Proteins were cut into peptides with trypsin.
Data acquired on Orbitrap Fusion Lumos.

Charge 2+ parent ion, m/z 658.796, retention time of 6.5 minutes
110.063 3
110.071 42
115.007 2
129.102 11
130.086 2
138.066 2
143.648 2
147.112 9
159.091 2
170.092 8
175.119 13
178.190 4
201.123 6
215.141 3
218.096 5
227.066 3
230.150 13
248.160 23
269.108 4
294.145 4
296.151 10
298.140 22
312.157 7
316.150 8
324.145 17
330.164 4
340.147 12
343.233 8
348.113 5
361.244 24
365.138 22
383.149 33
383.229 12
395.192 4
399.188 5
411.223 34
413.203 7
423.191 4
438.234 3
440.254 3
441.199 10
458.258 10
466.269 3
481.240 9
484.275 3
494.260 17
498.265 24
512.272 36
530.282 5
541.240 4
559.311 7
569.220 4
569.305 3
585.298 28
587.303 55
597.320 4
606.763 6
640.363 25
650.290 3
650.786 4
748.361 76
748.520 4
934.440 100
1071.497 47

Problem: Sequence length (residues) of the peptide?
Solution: The peptide has 10 residues.

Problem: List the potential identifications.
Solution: NMHWYSPPER
Reliability: high

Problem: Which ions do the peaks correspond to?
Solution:
110.071 Imm-H
159.091 Imm-W
175.119 y1
218.096 a2
269.108 internal-MH
296.151 internal-HW-CO
324.145 internal-HW
365.138 b3-H2O
383.149 b3
481.240 y4-NH3
498.265 y4
585.298 y5
748.361 y6
934.440 y7
1071.497 y8

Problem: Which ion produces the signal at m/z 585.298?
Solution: m/z 585.298 represents y5, namely the last 5 residues (SPPER), charge 1+.

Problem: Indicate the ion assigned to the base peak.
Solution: m/z 934.440, ion y7, the last 7 residues (WYSPPER), charge 1+.